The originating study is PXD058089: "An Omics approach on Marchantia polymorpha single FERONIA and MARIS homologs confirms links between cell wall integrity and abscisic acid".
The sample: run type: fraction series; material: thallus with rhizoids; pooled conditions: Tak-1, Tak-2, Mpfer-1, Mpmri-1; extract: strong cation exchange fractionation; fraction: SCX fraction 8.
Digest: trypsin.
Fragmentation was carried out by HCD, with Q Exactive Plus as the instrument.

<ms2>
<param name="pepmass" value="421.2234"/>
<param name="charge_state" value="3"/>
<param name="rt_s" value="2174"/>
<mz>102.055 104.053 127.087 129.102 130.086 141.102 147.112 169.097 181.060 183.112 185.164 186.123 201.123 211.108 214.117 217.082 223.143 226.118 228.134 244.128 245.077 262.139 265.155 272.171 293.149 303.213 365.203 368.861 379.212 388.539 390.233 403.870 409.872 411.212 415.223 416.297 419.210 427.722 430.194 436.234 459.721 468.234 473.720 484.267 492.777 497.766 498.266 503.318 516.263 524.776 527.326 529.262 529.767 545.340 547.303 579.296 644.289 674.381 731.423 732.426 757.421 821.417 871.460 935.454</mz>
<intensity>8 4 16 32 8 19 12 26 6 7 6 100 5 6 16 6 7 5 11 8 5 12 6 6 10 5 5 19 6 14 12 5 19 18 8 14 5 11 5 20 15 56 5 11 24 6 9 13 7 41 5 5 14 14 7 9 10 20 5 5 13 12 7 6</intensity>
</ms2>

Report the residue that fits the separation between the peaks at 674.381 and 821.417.
The two peaks differ by 147.036; this matches methionine (M) with oxidation, residue mass 147.035.

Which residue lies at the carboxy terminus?
K, that is, lysine.

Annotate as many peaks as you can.
102.055 -> E immonium; 104.053 -> M immonium; 129.102 -> y1-H2O+; 130.086 -> y1-NH3+; 147.112 -> y1+; 186.123 -> a2+; 214.117 -> b2+; 228.134 -> LN internal; 303.213 -> y2+; 379.212 -> y6-CH4SO++; 411.212 -> y6++; 415.223 -> precursor-H2O+++; 416.297 -> y3+; 436.234 -> y7-CH4SO++; 459.721 -> y7-NH3++; 468.234 -> y7++; 492.777 -> y8-CH4SO++; 516.263 -> y8-NH3++; 524.776 -> y8++; 527.326 -> y4-H2O+; 545.340 -> y4+; 674.381 -> y5+; 757.421 -> y6-CH4SO+; 821.417 -> y6+; 871.460 -> y7-CH4SO+; 935.454 -> y7+

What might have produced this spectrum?
NVLNM[Oxidation]EELRK, 0.99
Probably co-isolated: KDEGVDLLKDK, 3+, precursor 420.57. Ions: 244.128 -> b2+; 262.139 -> y2+; 390.233 -> y3+; 430.194 -> b4+; 503.318 -> y4+; 529.262 -> b5+; 644.289 -> b6+; 731.423 -> y6+